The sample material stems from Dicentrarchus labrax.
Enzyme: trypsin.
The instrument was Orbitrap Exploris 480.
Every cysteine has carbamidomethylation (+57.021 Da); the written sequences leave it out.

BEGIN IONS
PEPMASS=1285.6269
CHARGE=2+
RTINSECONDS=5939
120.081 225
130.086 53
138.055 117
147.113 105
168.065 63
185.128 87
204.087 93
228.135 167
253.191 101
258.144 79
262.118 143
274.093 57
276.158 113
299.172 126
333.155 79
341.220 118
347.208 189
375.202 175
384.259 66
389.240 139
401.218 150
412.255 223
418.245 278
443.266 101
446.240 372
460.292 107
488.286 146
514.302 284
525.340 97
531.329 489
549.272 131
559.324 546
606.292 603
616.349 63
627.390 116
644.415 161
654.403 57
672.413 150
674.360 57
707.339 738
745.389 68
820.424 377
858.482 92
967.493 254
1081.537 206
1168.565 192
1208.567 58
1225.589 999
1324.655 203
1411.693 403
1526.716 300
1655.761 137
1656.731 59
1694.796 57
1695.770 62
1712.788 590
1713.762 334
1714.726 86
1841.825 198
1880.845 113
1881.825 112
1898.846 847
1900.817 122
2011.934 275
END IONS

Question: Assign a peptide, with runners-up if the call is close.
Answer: LAFGGLLGEGEDSVGSNFLTGCLEK (secure)

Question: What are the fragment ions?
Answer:
147.113 → y1
276.158 → y2
389.240 → y3
549.272 → y4
606.292 → y5
707.339 → y6
820.424 → y7
967.493 → y8
1081.537 → y9
1168.565 → y10
1225.589 → y11
1324.655 → y12
1411.693 → y13
1526.716 → y14
1655.761 → y15
1712.788 → y16
1841.825 → y17
1898.846 → y18
2011.934 → y19
185.128 → b2
446.240 → b5
559.324 → b6
672.413 → b7
858.482 → b9
130.086 → y1-NH3
258.144 → y2-H2O
1208.567 → y11-NH3
1695.770 → y16-NH3
1880.845 → y18-H2O
1881.825 → y18-NH3
654.403 → b7-H2O
418.245 → a5
531.329 → a6
644.415 → a7
228.135 → int(GGL)
262.118 → int(NF)
333.155 → int(AFGG)
341.220 → int(GGLL)
375.202 → int(NFL)
120.081 → imm. F